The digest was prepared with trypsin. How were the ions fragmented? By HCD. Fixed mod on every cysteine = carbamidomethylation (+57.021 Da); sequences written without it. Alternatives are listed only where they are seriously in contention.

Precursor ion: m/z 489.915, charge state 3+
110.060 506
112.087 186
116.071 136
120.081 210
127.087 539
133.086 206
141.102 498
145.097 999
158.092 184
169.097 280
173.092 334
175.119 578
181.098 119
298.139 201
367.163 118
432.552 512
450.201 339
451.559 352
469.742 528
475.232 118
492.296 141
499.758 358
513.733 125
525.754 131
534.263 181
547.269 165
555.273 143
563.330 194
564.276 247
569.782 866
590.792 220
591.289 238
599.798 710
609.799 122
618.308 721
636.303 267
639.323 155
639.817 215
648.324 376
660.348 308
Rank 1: ATPAEVLANAFGLR + a calcium ion in place of two protons (+37.947 Da) (site open) (prob. 0.40); or other (prob. 0.60)
Observed mass: 1466.723 Da
Peak identities: 175.119 = y1, 492.296 = y4, 563.330 = y5, 564.276 = y10(2+), 599.798 = y11(2+), 648.324 = y12(2+), 432.552 = y12(3+), 173.092 = b2, 158.092 = y1-17, 660.348 = y6-17, 555.273 = y10-18(2+), 590.792 = y11-18(2+), 591.289 = y11-17(2+), 639.323 = y12-18(2+), 639.817 = y12-17(2+), 145.097 = a2, 141.102 = internal PA-28, 169.097 = internal PA, 112.087 = imm. R-17, 120.081 = imm. F